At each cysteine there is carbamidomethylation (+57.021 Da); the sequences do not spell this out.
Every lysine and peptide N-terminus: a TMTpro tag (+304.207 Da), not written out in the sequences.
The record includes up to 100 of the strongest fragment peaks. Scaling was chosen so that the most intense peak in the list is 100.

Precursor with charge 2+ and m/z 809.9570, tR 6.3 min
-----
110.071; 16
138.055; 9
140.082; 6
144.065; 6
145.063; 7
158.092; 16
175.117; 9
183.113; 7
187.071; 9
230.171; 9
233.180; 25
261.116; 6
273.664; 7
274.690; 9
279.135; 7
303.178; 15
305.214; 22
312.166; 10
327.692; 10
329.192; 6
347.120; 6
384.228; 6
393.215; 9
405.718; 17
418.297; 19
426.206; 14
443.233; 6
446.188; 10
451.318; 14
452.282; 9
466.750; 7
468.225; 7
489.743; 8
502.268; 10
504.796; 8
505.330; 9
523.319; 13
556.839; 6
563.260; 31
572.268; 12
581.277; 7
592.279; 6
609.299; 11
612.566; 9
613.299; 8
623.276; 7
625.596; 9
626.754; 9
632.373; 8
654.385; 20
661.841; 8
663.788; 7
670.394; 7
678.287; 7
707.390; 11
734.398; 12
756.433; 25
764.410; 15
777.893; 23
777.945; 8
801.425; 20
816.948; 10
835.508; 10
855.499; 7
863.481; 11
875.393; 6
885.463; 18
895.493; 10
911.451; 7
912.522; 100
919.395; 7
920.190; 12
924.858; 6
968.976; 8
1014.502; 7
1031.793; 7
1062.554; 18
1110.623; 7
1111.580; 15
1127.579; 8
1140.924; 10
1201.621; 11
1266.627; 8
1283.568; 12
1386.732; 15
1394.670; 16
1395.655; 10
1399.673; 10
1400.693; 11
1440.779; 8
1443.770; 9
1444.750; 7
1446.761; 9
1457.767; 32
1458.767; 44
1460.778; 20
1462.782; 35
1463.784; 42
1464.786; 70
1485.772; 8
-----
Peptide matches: {"LSSDGVLTVNGPR": "confident"}
Modified residues: only the fixed ones
Elemental formula: C63[13C]7H120N18[15N]2O23
Theoretical neutral mass: 1617.9011 Da
Error: -1.0 ppm
Bond coverage: 8 of 12
Organism: Homo sapiens
Measured neutral mass: 1617.899 Da
Cleavage: one end was not made by the enzyme
Fragment matches:
158.092	y1-NH3
175.117	y1
305.214	cleaved tag
312.166	y3-NH3
329.192	y3
347.120	internal-SSDG
418.297	b1
426.206	y4-NH3
443.233	y4
505.330	b2
707.390	b4
756.433	y7
764.410	b5
855.499	y8
863.481	b6
895.493	y9-NH3
912.522	y9
1201.621	y12

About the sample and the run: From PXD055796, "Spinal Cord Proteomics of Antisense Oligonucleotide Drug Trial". The sample was sourced from Homo sapiens. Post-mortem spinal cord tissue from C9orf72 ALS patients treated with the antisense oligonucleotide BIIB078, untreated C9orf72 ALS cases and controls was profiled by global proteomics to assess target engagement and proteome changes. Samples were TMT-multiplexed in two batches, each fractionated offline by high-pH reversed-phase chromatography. Sample details: run type: fraction series; material: spinal cord tissue; extract: high-pH reversed-phase peptide fraction; fraction: 87. For digestion, trypsin was used. MS2 spectra: HCD, acquired on Orbitrap Astral.